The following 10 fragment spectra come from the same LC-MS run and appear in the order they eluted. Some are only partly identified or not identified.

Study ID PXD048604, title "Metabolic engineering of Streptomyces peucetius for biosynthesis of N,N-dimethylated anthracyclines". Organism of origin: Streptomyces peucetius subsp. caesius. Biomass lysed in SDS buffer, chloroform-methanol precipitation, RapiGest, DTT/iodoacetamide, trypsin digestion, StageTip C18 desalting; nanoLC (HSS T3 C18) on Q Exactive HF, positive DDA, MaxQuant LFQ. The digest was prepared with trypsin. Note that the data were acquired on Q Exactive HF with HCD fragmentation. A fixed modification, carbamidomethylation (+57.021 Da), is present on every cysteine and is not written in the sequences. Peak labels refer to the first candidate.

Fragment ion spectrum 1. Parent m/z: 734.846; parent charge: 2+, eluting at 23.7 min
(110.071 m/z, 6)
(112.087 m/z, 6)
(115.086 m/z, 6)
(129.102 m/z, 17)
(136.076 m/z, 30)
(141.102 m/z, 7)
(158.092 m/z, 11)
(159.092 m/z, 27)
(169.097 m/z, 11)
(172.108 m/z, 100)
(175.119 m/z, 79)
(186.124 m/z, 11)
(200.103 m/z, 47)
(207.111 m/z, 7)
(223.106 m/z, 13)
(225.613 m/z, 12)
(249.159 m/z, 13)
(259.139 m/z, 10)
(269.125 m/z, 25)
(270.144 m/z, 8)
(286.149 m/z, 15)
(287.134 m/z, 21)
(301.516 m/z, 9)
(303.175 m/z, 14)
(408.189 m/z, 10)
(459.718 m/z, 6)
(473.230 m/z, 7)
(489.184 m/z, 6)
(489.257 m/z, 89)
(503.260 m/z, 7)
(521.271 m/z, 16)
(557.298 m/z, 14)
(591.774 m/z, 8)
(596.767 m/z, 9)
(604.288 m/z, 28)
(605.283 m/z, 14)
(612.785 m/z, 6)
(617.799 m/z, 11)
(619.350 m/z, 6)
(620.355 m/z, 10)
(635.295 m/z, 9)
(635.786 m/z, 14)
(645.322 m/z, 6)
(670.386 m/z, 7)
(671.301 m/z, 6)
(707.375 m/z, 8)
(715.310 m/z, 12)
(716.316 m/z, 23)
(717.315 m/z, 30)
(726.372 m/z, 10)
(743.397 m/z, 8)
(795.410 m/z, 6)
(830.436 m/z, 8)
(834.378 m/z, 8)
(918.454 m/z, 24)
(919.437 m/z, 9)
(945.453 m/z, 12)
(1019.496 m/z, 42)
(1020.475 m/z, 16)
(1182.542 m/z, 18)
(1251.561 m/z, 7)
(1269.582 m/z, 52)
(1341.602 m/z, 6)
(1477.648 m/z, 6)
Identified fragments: nothing assigned
ID: none found
Observed mass: 1467.677 Da

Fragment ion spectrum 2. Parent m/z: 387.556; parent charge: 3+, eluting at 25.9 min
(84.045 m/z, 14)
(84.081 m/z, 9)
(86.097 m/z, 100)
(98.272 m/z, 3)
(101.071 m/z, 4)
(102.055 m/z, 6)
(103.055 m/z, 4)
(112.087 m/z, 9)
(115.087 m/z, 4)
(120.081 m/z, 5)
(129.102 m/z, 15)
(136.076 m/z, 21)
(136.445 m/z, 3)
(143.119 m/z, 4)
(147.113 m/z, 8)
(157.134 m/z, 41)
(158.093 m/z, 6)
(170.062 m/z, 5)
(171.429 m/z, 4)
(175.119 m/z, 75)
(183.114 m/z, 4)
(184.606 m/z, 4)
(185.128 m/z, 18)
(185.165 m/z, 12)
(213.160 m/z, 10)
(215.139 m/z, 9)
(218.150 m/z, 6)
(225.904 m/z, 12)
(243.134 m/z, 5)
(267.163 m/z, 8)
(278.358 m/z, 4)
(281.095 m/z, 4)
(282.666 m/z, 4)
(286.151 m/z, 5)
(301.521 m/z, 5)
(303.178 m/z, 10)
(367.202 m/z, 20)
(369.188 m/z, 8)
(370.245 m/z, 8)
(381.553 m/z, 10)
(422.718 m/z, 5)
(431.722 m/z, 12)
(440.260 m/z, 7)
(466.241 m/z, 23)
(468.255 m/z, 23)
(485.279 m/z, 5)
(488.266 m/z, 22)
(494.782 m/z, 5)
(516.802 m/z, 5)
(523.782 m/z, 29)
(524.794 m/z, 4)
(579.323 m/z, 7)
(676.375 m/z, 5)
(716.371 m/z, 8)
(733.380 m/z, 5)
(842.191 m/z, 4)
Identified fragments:
ion	m/z
y1+	175.12
y2+	303.18
y3+	466.24
y4+	579.32
y5+	676.38
y8++	516.80
b4+	485.28
y1-NH3+	158.09
y2-NH3+	286.15
b3-NH3+	369.19
b3-H2O++	184.61
b4-NH3+	468.26
b5-H2O++	282.67
a1+	101.07
precursor-H2O+++	381.55
imm. Q-NH3	84.05
imm. L/I	86.10
imm. R-NH3	112.09
imm. Y	136.08
ID: QTRVPLYQR
Probability correct: 95%
Calculated mass: 1159.6462 Da
Bond coverage: 6 of 8
Observed mass: 1159.646 Da

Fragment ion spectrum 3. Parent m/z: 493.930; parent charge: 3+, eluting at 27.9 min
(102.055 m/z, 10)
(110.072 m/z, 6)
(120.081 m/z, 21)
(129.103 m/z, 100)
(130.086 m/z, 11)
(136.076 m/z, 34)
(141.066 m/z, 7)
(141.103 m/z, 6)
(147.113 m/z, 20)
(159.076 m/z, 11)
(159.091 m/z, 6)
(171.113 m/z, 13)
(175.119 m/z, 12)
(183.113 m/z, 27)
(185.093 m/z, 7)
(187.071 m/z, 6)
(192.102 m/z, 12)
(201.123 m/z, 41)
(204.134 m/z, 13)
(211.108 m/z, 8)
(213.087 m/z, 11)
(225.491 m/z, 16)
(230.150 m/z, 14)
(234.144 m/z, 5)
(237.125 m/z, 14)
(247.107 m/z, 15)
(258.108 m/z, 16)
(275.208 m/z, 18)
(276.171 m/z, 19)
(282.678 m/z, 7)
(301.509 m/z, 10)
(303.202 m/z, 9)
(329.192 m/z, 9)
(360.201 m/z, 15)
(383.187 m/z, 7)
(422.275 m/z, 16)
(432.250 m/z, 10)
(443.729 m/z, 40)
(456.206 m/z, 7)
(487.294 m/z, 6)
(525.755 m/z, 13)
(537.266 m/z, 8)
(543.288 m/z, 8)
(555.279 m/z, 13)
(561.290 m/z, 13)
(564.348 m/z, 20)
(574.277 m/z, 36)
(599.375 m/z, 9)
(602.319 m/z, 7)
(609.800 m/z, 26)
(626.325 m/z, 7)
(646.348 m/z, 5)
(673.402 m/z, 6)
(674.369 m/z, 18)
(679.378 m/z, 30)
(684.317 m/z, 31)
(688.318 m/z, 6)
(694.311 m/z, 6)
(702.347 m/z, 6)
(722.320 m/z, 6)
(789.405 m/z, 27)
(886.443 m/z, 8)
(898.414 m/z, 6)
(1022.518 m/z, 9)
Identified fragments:
ion	m/z
y1+	147.11
y2+	204.13
y4+	432.25
y6++	383.19
y10++	646.35
y1-H2O+	129.10
y1-NH3+	130.09
imm. W	159.09
ID: TSRTLRWM(+15.99)IDGK
Probability correct: 70%
Observed mass: 1478.768 Da
Likely also present: TPDIEEVGK [z=2] - y3+ 303.20, y5+ 561.29, y6+ 674.37, y7+ 789.41

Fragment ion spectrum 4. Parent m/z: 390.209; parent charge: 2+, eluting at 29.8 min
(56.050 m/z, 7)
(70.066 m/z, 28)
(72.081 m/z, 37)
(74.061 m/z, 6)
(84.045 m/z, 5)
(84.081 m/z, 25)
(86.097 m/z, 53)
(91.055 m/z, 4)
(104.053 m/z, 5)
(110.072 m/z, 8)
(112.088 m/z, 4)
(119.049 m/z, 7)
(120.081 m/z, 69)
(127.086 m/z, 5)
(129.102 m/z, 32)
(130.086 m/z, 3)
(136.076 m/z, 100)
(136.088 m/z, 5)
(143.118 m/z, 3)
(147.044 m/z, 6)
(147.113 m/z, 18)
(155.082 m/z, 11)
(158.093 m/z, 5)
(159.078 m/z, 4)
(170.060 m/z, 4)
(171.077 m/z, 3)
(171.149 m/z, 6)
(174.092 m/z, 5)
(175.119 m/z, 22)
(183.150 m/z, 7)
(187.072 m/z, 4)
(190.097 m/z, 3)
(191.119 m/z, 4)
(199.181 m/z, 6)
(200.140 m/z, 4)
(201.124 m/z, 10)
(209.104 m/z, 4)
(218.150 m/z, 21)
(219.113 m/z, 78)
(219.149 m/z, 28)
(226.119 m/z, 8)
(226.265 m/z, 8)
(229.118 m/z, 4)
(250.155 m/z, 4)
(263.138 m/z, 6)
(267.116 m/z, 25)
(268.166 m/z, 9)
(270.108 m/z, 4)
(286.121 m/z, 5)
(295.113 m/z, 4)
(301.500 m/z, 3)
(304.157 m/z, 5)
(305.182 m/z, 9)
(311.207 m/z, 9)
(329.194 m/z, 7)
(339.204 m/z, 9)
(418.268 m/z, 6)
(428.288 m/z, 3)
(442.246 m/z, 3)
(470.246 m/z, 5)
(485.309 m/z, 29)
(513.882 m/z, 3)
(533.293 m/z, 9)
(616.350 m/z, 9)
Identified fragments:
ion	m/z
y1+	147.11
y2+	218.15
y4+	428.29
y5+	485.31
y6+	616.35
b2+	295.11
y1-H2O+	129.10
y1-NH3+	130.09
y2-H2O+	200.14
y2-NH3+	201.12
a2+	267.12
int. GPL	268.17
int. MGP	286.12
int. GPLA	339.20
imm. P	70.07
imm. K-NH3	84.08
imm. L/I	86.10
imm. M	104.05
imm. Y	136.08
ID: YMGPLAK
Probability correct: 85%
Calculated mass: 778.4047 Da
Bond coverage: 5 of 6
Observed mass: 778.403 Da

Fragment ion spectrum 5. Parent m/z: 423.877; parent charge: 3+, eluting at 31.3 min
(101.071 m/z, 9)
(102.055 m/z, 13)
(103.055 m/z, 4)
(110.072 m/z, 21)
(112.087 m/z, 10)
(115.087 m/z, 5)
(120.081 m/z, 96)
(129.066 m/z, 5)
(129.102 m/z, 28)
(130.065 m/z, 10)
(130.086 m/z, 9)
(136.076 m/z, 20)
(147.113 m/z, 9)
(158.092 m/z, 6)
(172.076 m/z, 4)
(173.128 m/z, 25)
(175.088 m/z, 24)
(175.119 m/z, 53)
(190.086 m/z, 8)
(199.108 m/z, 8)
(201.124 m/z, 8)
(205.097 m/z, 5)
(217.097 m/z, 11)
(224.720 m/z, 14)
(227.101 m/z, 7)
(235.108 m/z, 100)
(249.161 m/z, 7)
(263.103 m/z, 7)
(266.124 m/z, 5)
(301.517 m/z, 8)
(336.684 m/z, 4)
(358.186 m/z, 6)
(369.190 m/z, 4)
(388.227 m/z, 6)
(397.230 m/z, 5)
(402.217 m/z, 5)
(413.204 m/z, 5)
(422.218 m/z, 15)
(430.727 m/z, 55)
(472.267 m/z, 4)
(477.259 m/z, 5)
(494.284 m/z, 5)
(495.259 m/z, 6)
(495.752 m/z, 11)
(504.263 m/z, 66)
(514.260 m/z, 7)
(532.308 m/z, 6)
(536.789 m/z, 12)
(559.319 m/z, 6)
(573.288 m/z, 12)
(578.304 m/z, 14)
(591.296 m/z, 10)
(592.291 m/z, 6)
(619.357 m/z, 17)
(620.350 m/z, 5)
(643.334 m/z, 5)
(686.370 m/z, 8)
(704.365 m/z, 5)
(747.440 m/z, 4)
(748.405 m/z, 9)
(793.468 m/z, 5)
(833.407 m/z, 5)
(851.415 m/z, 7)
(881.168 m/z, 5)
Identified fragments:
ion	m/z
y1+	175.12
y3+	494.28
y6++	402.22
y7++	430.73
y8++	504.26
b2+	263.10
y1-NH3+	158.09
y3-NH3+	477.26
y4-NH3+	578.30
y5-NH3++	358.19
y7-NH3++	422.22
y8-H2O++	495.26
y8-NH3++	495.75
a2+	235.11
int. GA-CO	101.07
int. GA	129.07
int. FG	205.10
int. GAH	266.12
imm. H	110.07
imm. R-NH3	112.09
imm. F	120.08
imm. Y	136.08
ID: DFFGAHTYRR
Probability correct: 80%
Observed mass: 1268.609 Da

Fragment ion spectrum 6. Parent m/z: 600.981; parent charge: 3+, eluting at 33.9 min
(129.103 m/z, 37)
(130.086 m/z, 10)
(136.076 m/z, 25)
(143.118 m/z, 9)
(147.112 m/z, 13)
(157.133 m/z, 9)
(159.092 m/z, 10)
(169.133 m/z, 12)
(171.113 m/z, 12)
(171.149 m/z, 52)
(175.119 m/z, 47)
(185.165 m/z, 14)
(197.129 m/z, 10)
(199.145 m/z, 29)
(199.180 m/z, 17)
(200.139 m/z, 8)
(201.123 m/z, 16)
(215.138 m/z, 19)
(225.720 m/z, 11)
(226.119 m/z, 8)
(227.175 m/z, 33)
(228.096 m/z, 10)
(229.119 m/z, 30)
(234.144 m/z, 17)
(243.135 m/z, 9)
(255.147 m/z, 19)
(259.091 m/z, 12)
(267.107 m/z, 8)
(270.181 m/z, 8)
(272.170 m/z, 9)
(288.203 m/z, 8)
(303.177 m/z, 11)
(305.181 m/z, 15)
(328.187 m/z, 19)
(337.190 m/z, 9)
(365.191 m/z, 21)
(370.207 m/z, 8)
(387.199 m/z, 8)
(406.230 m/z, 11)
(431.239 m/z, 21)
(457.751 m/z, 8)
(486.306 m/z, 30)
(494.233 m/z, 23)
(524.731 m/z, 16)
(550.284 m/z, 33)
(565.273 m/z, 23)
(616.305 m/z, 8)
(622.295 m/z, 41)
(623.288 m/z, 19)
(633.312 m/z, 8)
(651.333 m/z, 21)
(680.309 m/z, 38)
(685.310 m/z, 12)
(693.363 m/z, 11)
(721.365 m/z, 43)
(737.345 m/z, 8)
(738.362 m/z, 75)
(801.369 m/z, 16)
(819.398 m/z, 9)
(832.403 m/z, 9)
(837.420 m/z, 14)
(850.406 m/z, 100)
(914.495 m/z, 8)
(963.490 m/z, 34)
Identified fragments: nothing assigned
ID: no peptide assigned
Observed mass: 1799.921 Da

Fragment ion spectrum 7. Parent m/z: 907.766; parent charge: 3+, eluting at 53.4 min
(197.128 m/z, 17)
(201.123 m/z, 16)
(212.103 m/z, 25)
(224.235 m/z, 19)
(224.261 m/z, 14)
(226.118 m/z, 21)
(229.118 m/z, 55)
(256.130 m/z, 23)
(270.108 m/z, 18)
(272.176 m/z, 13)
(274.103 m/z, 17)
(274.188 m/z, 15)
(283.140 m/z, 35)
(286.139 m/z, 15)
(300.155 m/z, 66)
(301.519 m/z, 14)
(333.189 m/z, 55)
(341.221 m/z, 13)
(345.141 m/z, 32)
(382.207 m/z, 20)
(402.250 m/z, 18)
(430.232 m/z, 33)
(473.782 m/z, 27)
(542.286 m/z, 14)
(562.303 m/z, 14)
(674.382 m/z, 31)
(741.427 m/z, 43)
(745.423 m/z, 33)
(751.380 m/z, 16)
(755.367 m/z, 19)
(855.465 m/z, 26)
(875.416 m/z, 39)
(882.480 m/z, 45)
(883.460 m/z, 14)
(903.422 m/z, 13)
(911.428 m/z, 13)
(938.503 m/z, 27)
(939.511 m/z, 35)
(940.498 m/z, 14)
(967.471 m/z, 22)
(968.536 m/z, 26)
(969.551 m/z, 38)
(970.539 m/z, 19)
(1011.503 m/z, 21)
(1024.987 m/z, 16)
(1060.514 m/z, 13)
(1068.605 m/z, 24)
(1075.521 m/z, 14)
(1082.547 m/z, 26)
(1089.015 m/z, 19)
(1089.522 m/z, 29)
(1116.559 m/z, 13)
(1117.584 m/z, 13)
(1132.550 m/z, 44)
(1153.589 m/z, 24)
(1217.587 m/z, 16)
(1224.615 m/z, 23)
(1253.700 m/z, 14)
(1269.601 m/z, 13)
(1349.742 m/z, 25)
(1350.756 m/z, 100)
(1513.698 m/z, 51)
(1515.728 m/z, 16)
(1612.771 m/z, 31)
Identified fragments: nothing assigned
ID: none found
Observed mass: 2720.276 Da

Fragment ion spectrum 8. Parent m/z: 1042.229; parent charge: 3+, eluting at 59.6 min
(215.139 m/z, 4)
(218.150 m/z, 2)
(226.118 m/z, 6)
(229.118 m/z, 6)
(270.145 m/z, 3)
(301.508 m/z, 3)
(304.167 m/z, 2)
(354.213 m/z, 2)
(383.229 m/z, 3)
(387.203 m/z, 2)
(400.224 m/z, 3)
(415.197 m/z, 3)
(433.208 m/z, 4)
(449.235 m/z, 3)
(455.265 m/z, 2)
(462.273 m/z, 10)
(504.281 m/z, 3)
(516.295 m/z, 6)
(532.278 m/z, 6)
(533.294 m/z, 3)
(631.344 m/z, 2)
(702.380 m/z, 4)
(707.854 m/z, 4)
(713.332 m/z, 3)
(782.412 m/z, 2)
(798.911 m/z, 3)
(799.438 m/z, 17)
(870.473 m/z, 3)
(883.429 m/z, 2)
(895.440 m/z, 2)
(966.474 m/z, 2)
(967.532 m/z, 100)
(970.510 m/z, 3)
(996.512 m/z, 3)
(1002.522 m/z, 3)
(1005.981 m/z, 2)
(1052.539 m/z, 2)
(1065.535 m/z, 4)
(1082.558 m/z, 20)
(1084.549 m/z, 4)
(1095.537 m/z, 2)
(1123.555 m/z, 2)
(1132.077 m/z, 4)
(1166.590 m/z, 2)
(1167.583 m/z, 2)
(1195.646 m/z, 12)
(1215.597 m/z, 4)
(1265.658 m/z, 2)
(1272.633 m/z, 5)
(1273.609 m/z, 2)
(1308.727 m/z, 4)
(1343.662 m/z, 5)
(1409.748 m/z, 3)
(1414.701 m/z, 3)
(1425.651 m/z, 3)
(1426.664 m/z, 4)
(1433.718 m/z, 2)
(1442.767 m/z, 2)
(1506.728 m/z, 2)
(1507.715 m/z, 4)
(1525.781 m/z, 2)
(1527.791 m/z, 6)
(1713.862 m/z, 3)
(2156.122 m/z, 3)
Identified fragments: nothing assigned
ID: no peptide assigned
Observed mass: 3123.665 Da

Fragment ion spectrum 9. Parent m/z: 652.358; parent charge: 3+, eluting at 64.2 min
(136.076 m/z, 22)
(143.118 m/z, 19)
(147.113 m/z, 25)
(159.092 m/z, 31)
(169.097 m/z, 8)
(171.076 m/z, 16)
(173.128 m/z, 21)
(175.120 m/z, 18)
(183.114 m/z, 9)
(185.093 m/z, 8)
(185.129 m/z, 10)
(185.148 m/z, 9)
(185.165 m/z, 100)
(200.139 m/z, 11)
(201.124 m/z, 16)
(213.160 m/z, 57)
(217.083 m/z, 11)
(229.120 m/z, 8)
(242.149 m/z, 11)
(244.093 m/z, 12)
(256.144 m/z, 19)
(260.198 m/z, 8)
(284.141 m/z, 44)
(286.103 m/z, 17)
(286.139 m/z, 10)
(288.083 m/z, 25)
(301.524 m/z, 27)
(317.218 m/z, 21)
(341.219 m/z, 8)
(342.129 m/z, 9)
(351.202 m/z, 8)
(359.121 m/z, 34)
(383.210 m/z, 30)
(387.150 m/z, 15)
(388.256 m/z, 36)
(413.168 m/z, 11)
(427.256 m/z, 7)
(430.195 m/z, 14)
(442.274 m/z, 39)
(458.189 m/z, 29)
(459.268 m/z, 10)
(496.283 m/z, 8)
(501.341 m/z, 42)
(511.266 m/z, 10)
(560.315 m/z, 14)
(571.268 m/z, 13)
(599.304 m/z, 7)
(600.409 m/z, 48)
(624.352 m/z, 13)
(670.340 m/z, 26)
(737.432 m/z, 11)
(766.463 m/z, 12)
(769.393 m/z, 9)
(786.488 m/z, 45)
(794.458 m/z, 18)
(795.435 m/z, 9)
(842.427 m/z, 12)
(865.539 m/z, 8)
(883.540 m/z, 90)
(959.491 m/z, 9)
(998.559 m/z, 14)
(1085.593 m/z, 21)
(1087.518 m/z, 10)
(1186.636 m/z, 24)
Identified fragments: nothing assigned
ID: none found
Observed mass: 1954.052 Da

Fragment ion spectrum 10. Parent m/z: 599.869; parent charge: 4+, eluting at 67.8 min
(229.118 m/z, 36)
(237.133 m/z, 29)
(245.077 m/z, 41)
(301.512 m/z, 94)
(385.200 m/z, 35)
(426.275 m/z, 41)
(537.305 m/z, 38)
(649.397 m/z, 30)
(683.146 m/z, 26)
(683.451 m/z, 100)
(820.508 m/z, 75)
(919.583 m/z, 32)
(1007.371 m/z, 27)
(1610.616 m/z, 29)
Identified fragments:
ion	m/z
y6+	683.45
y7+	820.51
y8+	919.58
b4+	426.28
b6-NH3+	537.31
b7-H2O+	649.40
int. LD	229.12
int. VH	237.13
int. DE	245.08
ID: QLLAAGLLDELNLLVHPIAVRK
Probability correct: 60%
Observed mass: 2395.447 Da